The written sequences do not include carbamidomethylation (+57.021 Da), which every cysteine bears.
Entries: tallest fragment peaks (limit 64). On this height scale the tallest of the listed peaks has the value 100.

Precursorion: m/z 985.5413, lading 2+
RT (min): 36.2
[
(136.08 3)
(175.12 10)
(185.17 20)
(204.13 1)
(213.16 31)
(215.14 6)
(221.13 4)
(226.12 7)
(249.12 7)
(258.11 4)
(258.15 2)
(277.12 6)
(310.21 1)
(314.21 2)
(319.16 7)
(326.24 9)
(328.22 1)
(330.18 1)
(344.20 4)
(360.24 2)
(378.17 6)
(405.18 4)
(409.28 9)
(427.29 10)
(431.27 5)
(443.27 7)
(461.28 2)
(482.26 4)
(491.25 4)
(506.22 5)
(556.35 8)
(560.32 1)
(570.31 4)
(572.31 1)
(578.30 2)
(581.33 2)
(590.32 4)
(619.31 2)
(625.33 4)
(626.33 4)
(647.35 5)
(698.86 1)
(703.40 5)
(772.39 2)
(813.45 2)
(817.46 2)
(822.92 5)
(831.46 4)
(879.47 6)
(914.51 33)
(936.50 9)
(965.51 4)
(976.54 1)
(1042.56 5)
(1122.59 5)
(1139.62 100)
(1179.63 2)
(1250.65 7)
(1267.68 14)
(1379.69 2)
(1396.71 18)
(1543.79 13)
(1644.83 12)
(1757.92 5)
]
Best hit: VIITFEQPQPGLSEAGKR
Chance of being right: 99%
Chemical formula: C88H144N24O27
Mass error: +2.4 ppm
Share of listed intensity explained: 87%
Bonds covered: 14 of 17
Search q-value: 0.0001
Protein: ABC transporter, ATP-binding protein (MXAN_0554, Q1DEV0)
Organism: Myxococcus xanthus
Residues whose order the peaks leave open: V1-I2, G11-L12, G16-K17
Peaks accounted for: [(175.12, "y1"), (360.24, "y3"), (431.27, "y4"), (560.32, "y5"), (647.35, "y6"), (817.46, "y8"), (914.51, "y9"), (1042.56, "y10"), (1139.62, "y11"), (570.31, "y11²⁺"), (1267.68, "y12"), (1396.71, "y13"), (698.86, "y13²⁺"), (1543.79, "y14"), (772.39, "y14²⁺"), (1644.83, "y15"), (822.92, "y15²⁺"), (1757.92, "y16"), (879.47, "y16²⁺"), (213.16, "b2"), (326.24, "b3"), (427.29, "b4"), (703.40, "b6"), (831.46, "b7"), (1122.59, "y11-NH3"), (1250.65, "y12-NH3"), (625.33, "y12-H2O²⁺"), (1379.69, "y13-NH3"), (409.28, "b4-H2O"), (556.35, "b5-H2O"), (813.45, "b7-H2O"), (185.17, "a2"), (976.54, "p-H2O²⁺"), (215.14, "int. IT"), (221.13, "int. TF-CO"), (226.12, "int. QP"), (249.12, "int. TF"), (258.11, "int. EQ"), (258.15, "int. GLS"), (277.12, "int. FE"), (310.21, "int. IIT-H2O"), (328.22, "int. IIT"), (378.17, "int. TFE"), (405.18, "int. FEQ"), (491.25, "int. ITFE"), (506.22, "int. TFEQ")]

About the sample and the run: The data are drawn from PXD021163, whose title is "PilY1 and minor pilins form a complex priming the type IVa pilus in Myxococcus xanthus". The biological material was derived from Myxococcus xanthus DK 1622. Sample conditions: strain: DK1622 derivative. Protein cleavage by trypsin. MS used: Q Exactive.